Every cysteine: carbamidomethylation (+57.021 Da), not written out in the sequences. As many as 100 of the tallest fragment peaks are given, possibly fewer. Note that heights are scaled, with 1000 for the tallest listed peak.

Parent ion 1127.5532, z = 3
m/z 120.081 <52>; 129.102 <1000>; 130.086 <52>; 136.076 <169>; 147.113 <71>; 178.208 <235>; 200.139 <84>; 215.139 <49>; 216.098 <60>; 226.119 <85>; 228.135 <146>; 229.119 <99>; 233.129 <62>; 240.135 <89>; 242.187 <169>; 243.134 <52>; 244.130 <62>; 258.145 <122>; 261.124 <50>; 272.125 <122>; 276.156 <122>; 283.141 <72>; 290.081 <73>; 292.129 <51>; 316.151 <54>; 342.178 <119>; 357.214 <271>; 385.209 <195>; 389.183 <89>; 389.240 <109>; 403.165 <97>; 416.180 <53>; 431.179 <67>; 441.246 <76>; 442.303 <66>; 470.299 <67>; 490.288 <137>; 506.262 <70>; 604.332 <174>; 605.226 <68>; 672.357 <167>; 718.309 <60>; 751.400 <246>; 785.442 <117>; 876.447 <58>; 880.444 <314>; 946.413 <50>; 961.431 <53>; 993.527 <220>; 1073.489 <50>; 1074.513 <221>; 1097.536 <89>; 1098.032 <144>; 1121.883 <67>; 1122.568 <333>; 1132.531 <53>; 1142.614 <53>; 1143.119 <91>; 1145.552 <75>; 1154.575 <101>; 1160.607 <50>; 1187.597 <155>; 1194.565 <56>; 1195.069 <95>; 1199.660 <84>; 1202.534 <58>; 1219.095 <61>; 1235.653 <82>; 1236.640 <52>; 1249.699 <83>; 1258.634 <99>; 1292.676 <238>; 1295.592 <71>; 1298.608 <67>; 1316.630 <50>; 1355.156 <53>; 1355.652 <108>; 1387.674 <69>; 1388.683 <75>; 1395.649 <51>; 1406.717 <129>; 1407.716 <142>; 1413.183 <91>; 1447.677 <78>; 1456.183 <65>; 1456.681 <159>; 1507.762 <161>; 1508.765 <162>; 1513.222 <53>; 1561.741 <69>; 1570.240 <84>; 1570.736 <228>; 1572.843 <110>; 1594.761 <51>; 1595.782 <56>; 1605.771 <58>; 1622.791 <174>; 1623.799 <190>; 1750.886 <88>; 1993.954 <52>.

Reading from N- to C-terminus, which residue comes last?
Lysine [K].

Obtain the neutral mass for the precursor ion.
It comes to 3379.638 Da, via (m/z − 1.00728) × 3.

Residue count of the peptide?
Peptide length = 29 residues.

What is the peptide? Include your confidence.
IKDLSDLCEIAENEKDTNGLEIEFNTLEK 0.99

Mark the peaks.
120.081 is Imm-F | 129.102 is y1-H2O | 130.086 is y1-NH3 | 147.113 is y1 | 215.139 is TL internal | 216.098 is TN internal | 229.119 is DL internal | 242.187 is b2 | 243.134 is EI internal | 244.130 is KD internal | 258.145 is y2-H2O | 276.156 is y2 | 290.081 is CE internal | 316.151 is DLS internal | 357.214 is b3 | 389.240 is y3 | 403.165 is LCE internal | 431.179 is DLSD internal | 442.303 is a4 | 470.299 is b4 | 490.288 is y4 | 604.332 is y5 | 672.357 is b6 | 751.400 is y6 | 785.442 is b7 | 880.444 is y7 | 993.527 is y8 | 1074.513 is b9 | 1097.536 is y19++ | 1098.032 is y19++ isotope | 1121.883 is p-NH3+++ | 1122.568 is y9 | 1145.552 is y20-NH3++ | 1187.597 is b10 | 1194.565 is b21++ | 1195.069 is b21++ isotope | 1235.653 is y10 | 1236.640 is y10 isotope | 1258.634 is b11 | 1292.676 is y11 | 1298.608 is y22++ | 1355.156 is y23++ | 1355.652 is y23++ isotope | 1387.674 is b12 | 1388.683 is b12 isotope | 1406.717 is y12 | 1407.716 is y12 isotope | 1447.677 is y25-NH3++ | 1456.183 is y25++ | 1456.681 is y25++ isotope | 1507.762 is y13 | 1508.765 is y13 isotope | 1570.240 is y27++ | 1570.736 is y27++ isotope | 1605.771 is y14-NH3 | 1622.791 is y14 | 1623.799 is y14 isotope | 1750.886 is y15